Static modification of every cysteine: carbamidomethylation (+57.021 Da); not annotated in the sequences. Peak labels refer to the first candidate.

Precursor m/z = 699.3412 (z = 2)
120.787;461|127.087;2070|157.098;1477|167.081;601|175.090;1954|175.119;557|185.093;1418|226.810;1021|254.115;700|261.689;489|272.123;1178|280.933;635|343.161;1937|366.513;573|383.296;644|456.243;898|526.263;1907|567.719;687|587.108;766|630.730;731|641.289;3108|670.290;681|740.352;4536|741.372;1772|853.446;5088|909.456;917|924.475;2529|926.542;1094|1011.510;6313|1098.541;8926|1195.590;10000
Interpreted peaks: 157.098 (int PS-28) | 167.081 (int PS-18) | 175.090 (a2) | 175.119 (y1) | 185.093 (int PS) | 254.115 (int PSS-18) | 272.123 (int PSS) | 343.161 (int PSSA) | 456.243 (int PSSAL) | 526.263 (y4) | 641.289 (y5) | 740.352 (y6) | 853.446 (y7) | 924.475 (y8) | 1011.510 (y9) | 1098.541 (y10) | 1195.590 (y11)
Possible peptides:
1. AMPSSALVDTYSR - 0.99
Calculated mass: 1396.6657 Da
Mass error: +1.6 ppm
Matched intensity: 81%
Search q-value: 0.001
Neutral mass: 1396.668 Da
Cleavage: one end was not made by the enzyme

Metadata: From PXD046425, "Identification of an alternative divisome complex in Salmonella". organism=Salmonella enterica subsp. enterica serovar Typhimurium str. SL1344. Protein digestion was performed with trypsin. The instrument was Orbitrap Exploris 240.